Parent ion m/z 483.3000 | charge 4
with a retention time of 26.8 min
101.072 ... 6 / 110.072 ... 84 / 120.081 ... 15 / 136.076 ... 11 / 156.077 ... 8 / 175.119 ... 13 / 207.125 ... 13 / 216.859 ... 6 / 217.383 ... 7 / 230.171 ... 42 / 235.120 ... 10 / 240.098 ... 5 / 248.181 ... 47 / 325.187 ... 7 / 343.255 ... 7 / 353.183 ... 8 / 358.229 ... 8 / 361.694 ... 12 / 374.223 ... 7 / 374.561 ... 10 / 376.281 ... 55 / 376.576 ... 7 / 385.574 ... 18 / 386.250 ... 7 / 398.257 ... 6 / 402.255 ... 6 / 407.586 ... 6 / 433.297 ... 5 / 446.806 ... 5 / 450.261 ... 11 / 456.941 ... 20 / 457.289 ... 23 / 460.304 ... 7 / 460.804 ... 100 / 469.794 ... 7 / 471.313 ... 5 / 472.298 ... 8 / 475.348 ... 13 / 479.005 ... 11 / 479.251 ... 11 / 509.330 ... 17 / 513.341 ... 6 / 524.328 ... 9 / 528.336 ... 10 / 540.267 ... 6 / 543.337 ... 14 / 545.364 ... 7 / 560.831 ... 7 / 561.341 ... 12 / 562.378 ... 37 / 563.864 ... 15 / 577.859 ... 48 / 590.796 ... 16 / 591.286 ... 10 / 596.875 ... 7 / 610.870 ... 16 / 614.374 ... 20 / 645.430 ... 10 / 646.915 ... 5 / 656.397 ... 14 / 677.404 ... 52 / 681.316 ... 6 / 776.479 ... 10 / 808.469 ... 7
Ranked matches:
1) [TMT6plex]-GYIK[TMT6plex]PHVDSVK[TMT6plex] (99%)
Modifications: a TMT 6/10/11-plex tag on the N-terminus, a TMT 6/10/11-plex tag on K4 and a TMT 6/10/11-plex tag on K11
Calculated monoisotopic mass: 1929.1656 Da
Matched intensity: 53%
Bonds covered: 8 of 10
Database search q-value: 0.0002
Taxon: Rattus norvegicus
Measured neutral mass: 1929.171 Da
Order taken from the database: G1-Y2, I3-K4
Peak annotations: {"b4++": 460.804, "imm H": 110.072, "y1+": 376.281, "y4+": 677.404, "b6++": 577.859, "cleaved tag": 230.171, "y3+": 562.378, "b8+++": 456.941, "b6+++": 385.574, "b5++": 509.330, "int PH-CO": 207.125, "y2+": 475.348, "imm Y": 136.076, "b2+": 450.261, "y5+": 776.479, "int PH": 235.120}

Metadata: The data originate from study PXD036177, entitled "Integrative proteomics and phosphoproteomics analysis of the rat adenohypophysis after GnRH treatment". The sample comes from Rattus norvegicus. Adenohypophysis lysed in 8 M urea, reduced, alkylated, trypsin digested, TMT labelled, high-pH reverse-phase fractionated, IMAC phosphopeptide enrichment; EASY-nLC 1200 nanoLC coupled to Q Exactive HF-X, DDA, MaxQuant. The protease here was trypsin. These are HCD spectra.